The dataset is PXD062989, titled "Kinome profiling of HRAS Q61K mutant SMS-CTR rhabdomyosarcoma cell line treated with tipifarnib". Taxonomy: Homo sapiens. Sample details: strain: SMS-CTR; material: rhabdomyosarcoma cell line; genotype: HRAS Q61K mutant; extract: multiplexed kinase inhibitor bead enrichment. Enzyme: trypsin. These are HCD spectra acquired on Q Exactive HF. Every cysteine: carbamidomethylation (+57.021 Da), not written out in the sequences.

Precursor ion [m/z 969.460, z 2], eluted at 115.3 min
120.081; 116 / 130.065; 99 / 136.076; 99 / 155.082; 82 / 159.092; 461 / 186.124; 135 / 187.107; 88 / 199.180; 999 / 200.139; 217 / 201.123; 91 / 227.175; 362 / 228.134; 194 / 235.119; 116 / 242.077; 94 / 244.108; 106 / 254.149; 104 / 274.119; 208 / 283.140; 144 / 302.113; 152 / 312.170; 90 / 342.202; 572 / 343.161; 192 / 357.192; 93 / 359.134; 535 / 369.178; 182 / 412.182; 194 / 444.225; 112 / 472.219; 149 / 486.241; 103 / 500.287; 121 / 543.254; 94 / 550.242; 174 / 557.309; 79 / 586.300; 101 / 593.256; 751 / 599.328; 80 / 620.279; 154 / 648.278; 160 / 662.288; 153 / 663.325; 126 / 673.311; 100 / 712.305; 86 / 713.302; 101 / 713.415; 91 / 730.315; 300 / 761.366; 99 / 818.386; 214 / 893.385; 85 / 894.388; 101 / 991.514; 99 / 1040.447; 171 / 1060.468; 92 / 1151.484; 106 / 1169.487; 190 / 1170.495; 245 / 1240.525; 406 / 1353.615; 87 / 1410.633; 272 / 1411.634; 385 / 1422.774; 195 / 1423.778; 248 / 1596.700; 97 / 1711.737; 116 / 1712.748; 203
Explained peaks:
a2: 199.180
y5: 593.256
b3: 342.202
internal-DWG: 359.134
imm(W): 159.092
y10: 1240.525
y12 isotope: 1411.634
b2: 227.175
y6: 730.315
y12: 1410.633
y9 isotope: 1170.495
internal-DW-CO: 274.119
y14 isotope: 1712.748
internal-PGQE: 412.182
y9: 1169.487
y8: 1040.447
internal-DW: 302.113
internal-IDWG: 472.219
internal-PGQ: 283.140
internal-HP: 235.119
imm(F): 120.081
y14: 1711.737
internal-WG: 244.108
y9-H2O: 1151.484
imm(Y): 136.076
y13: 1596.700
internal-WGL: 357.192
y11: 1353.615
y6-H2O: 712.305
y7: 893.385
internal-PG: 155.082
Call: LIDWGLAEFYHPGQEY (0.99)
Modifications: none
Calculated mass: 1936.8996 Da
Matched intensity: 65%
Cleavages seen: 10 of 15
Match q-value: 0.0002
Specificity: one end was not made by the enzyme